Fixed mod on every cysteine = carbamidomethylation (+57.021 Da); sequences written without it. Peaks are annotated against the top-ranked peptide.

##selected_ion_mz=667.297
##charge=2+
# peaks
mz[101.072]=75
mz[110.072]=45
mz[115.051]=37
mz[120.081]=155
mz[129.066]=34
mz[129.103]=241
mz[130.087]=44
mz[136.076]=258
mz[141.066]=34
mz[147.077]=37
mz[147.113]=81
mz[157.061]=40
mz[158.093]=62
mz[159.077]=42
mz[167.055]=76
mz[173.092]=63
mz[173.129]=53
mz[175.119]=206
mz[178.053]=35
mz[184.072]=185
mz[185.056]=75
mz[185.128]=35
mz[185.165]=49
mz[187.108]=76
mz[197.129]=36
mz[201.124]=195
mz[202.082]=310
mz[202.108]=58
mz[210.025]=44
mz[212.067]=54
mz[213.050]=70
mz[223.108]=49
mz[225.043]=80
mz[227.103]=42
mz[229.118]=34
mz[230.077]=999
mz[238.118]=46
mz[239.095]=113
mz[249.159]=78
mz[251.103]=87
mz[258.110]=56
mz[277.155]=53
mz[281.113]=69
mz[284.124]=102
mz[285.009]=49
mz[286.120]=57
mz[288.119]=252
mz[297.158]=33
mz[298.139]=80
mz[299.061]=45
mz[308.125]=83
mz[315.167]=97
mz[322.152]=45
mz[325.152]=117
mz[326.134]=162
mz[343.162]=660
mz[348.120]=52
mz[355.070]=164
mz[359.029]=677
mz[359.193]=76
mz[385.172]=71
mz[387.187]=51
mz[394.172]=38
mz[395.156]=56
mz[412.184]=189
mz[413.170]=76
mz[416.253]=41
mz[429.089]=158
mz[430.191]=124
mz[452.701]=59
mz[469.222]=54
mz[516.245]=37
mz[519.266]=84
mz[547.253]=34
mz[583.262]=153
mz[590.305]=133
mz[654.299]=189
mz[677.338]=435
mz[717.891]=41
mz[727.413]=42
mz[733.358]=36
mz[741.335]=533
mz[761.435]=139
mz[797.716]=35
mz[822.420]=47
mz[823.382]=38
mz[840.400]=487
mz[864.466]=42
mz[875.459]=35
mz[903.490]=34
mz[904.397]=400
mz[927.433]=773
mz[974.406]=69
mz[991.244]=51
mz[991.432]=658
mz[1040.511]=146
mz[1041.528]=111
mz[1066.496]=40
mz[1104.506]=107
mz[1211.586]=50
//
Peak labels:
120.081 immonium F
136.076 immonium Y
141.066 int(SA-H2O)
158.093 y1-NH3
159.077 int(SA)
173.129 int(LS-CO)
175.119 y1
201.124 int(LS)
202.082 a2
212.067 b2-H2O
213.050 b2-NH3
223.108 int(SY-CO)
229.118 int(DL)
230.077 b2
251.103 int(SY)
315.167 a3
322.152 y2
325.152 b3-H2O
326.134 b3-NH3
343.162 b3
412.184 b4-H2O
413.170 b4-NH3
430.191 b4
452.701 y7²⁺
469.222 y3
519.266 y4-CH4SO
583.262 y4
590.305 y5-CH4SO
654.299 y5
677.338 y6-CH4SO
741.335 y6
840.400 y7-CH4SO
904.397 y7
927.433 y8-CH4SO
974.406 y8-NH3
991.432 y8
1040.511 y9-CH4SO
1104.506 y9
Sequence: NDLSYSANFM(ox)R - high, 99%
Mods: oxidation on M10
Monoisotopic mass: 1332.5769 Da
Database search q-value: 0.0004
Source protein: Citrate synthase (gltA, A0AAW9CW84)
Organism: Burkholderia thailandensis
Neutral mass: 1332.579 Da

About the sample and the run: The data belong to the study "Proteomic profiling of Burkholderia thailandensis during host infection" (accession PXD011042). The study covers Homo sapiens and Burkholderia thailandensis. Click reaction with biotin-alkyne and streptavidin enrichment; short SDS-PAGE lane cut into 10 bands, in-gel trypsin digestion; nanoLC C18 coupled to Q Exactive, data-dependent top-15, label-free spectral counting. The sample: extract: total lysate (input); fraction: gel band 10. enzyme=trypsin. The instrument was Q Exactive.